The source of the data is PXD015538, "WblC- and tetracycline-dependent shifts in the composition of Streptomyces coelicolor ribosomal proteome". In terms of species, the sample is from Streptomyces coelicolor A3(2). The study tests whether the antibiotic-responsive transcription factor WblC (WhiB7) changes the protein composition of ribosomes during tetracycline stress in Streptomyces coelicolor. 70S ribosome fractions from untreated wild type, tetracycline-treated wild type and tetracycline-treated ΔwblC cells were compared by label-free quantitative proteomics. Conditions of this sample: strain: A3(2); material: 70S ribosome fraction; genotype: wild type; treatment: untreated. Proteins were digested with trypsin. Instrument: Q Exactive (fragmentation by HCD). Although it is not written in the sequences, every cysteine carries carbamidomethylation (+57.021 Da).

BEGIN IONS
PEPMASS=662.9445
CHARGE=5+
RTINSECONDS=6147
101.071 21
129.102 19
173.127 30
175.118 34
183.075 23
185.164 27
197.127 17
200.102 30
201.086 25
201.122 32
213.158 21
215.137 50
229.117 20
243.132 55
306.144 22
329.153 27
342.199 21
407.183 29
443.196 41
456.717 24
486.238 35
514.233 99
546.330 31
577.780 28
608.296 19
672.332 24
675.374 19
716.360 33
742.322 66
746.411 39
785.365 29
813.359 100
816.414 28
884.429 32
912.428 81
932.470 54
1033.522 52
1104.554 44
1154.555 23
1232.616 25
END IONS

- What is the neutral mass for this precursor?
  3309.686 Da; that is (m/z − 1.00728) times 5.

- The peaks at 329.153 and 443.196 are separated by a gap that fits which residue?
  Delta = 114.043; match: asparagine (N) (residue mass 114.043).

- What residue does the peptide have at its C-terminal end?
  Residue: arginine (R).

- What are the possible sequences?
  #1 RGDNAPMAVIELVEALTVAQQATGEAEAATKR: 0.99

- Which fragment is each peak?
  175.118 -> y1 +R, 546.330 -> y5, 675.374 -> y6 +E, 746.411 -> y7 +A, 932.470 -> y9 +GE, 1033.522 -> y10 +T, 1104.554 -> y11 +A, 1232.616 -> y12 +Q, 716.360 -> y14(2+) +AQ, 816.414 -> y16(2+) +TV, 329.153 -> b3 +RGD, 443.196 -> b4 +N, 514.233 -> b5 +A, 306.144 -> b6(2+) +P, 742.322 -> b7 +M, 813.359 -> b8 +A, 407.183 -> b8(2+), 912.428 -> b9 +V, 456.717 -> b9(2+), 1154.555 -> b11 +IE, 577.780 -> b11(2+), 608.296 -> y12-NH3(2+), 672.332 -> y13-NH3(2+), 486.238 -> a5, 785.365 -> a8, 884.429 -> a9, 173.127 -> internal TV-CO, 183.075 -> internal EA-H2O, 185.164 -> internal VI-CO, 197.127 -> internal LT-H2O, 200.102 -> internal AQ, 201.086 -> internal EA, 201.122 -> internal TV, 213.158 -> internal VI, 215.137 -> internal LT, 229.117 -> internal VE, 243.132 -> internal IE, 342.199 -> internal VIE, 101.071 -> Imm-Q

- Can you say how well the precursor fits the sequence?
  The calculated value is m/z 662.9470, and the resulting error is -3.8 ppm.

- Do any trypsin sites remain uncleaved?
  2 in total, after R1 and K31.

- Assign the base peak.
  m/z 813.359, ion b8, the first 8 residues (RGDNAPMA), charge 1+.

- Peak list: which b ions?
  b3, b4, b5, b6, b7, b8, b9 and b11.